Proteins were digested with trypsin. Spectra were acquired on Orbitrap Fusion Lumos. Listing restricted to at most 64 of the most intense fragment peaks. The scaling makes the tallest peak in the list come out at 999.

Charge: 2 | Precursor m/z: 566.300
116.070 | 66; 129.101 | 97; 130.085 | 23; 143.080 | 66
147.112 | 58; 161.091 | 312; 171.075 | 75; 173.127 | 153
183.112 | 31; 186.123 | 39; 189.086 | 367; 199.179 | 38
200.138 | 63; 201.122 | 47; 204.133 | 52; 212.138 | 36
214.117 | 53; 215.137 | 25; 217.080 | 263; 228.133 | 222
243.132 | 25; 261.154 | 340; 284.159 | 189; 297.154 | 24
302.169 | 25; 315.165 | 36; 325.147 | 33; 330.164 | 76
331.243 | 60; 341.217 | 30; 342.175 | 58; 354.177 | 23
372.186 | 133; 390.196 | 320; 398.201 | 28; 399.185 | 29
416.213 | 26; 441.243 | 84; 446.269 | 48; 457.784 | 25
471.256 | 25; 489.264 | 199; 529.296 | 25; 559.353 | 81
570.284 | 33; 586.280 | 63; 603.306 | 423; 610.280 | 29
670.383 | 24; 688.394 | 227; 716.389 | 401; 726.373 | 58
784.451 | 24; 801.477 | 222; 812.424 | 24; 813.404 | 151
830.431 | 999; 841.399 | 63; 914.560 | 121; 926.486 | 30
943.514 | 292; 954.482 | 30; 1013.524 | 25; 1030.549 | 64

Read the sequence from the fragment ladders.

Precursor m/z = 566.300, charge = 2+, neutral mass = 1130.585 Da.

The y ladder begins at 19.018 (water plus a proton) and is read from the C-terminus:
y1 147.112: +128.094 = K
y2 204.133: +57.021 = G
y3 261.154: +57.021 = G
y4 390.196: +129.042 = E
y5 489.264: +99.068 = V
y6 603.306: +114.042 = N
y7 716.389: +113.083 = L/I
y8 830.431: +114.042 = N
y9 943.514: +113.083 = L/I
y10 1030.549: +87.035 = S
The last y ion falls 101.04 short of MH+, which corresponds to T

b fragments, read from the N-terminus, starting with one proton (1.007):
b2 189.086: +188.079 = perhaps G + M, or S + T (order unknown)
b3 302.169: +113.083 = L/I
b4 416.213: +114.044 = N
b5 529.296: +113.083 = L/I

Calculated mass 1130.593 Da; matched peptide TSINLNVEGGK. The mass differences alone cannot distinguish L from I.

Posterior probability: 99%
Assigned peaks:
y1-H2O 129.10
y1-NH3 130.09
y1 147.11
a2 161.09
b2-H2O 171.08
internal SI-CO 173.13
internal SI-H2O 183.11
y2-H2O 186.12
b2 189.09
internal IN-CO 200.14
internal SI 201.12
y2 204.13
internal NV 214.12
internal IN 228.13
y3 261.15
b3-H2O 284.16
internal SIN-H2O 297.15
b3 302.17
internal SIN 315.17
internal INL 341.22
internal NLN 342.18
y4-H2O 372.19
y4 390.20
b4-H2O 398.20
b4-NH3 399.19
b4 416.21
internal NLNV 441.24
y5-H2O 471.26
y5 489.26
b5 529.30
y6-NH3 586.28
y6 603.31
y7 716.39
y8-H2O 812.42
y8-NH3 813.40
y8 830.43
y9-NH3 926.49
y9 943.51
y10-NH3 1013.52
y10 1030.55